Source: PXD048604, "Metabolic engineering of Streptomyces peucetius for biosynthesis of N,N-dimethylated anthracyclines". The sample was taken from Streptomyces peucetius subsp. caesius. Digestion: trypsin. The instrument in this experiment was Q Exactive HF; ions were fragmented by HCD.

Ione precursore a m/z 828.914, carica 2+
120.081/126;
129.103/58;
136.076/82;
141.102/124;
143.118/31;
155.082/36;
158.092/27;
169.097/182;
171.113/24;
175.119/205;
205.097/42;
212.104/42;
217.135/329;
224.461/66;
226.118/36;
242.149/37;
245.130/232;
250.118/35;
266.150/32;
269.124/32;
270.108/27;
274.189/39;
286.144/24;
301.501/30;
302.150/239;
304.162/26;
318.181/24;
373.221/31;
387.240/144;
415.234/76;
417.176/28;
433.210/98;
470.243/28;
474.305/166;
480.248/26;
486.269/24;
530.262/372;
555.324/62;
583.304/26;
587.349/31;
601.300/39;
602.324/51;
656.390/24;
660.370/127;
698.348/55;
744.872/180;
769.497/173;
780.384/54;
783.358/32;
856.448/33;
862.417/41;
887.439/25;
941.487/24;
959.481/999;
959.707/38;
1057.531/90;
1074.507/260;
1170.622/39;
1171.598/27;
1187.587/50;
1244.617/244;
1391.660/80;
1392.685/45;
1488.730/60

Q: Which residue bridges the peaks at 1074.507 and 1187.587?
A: Measured gap 113.080 versus residue mass 113.084: a match to leucine or isoleucine (L/I).

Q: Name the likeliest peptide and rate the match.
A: PAPFGLDPSDADTVVR
Probability: 99%

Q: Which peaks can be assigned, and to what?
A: y9 (959.481), int PFGLD (530.262), int PF-CO (217.135), y10 (1074.507), y12 (1244.617), int PFG (302.150), int PF (245.130), y1 (175.119), b2 (169.097), y14^2 (744.872), y4 (474.305), y6 (660.370), immonium F (120.081), a2 (141.102), int FGLD (433.210), y13 (1391.660), int PFGL (415.234), y14 (1488.730), b7 (698.348), y15^2 (780.384), y11 (1187.587), int FG (205.097), y8 (862.417), y2 (274.189), b3 (266.150), int GL-CO (143.118), b5 (470.243), y1-NH3 (158.092), y9^2 (480.248), y9-H2O (941.487), int FGL (318.181), int GL (171.113)

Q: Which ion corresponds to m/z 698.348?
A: m/z 698.348 is b7: the first 7 residues (PAPFGLD), charge 1+.